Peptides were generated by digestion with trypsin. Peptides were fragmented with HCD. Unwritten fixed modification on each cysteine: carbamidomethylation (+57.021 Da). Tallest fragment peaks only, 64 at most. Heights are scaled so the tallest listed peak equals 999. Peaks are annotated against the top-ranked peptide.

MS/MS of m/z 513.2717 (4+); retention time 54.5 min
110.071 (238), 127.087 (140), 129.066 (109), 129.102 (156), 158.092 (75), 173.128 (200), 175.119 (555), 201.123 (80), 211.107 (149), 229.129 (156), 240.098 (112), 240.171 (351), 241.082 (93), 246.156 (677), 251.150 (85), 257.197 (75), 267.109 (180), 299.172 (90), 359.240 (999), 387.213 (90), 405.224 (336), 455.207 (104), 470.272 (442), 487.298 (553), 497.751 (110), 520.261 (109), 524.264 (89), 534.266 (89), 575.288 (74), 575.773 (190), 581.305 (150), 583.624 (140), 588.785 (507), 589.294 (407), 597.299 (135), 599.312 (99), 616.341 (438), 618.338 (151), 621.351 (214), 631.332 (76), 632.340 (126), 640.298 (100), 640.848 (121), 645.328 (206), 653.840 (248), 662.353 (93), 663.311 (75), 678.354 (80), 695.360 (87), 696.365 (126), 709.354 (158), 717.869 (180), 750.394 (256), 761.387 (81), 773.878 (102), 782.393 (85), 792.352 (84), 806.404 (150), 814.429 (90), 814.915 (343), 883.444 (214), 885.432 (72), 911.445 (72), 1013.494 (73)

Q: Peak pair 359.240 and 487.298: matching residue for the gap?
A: A gap of 128.058 fits glutamine (Q), residue mass 128.059.

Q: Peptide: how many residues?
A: A total of 16 residues.

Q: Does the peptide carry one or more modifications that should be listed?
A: Yes, the peptide has carbamylation on the N-terminus.

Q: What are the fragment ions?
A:
y1	175.119
y2	246.156
y3	359.240
y4	487.298
y5	616.341
y10(2+)	621.351
y12(2+)	750.394
y13(2+)	814.915
y14(2+)	883.444
y14(3+)	589.294
b9(2+)	597.299
b10(2+)	653.840
b11(2+)	717.869
b12(2+)	782.393
y1-NH3	158.092
y2-NH3	229.129
y4-NH3	470.272
y5-NH3	599.312
y13-NH3(2+)	806.404
b3-NH3	405.224
b4-NH3	534.266
b5-NH3	663.311
b6-NH3	792.352
b8-NH3(2+)	524.264
b9-NH3(2+)	588.785
b10-NH3(2+)	645.328
b11-NH3(2+)	709.354
b12-NH3(2+)	773.878
a2	257.197
int(IH)	251.150
int(HE)	267.109
imm. H	110.071

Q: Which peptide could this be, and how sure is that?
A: (+43.01)-KIHEEEVRELQEQLAR
Confidence: 99%

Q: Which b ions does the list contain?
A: b9, b10, b11 and b12.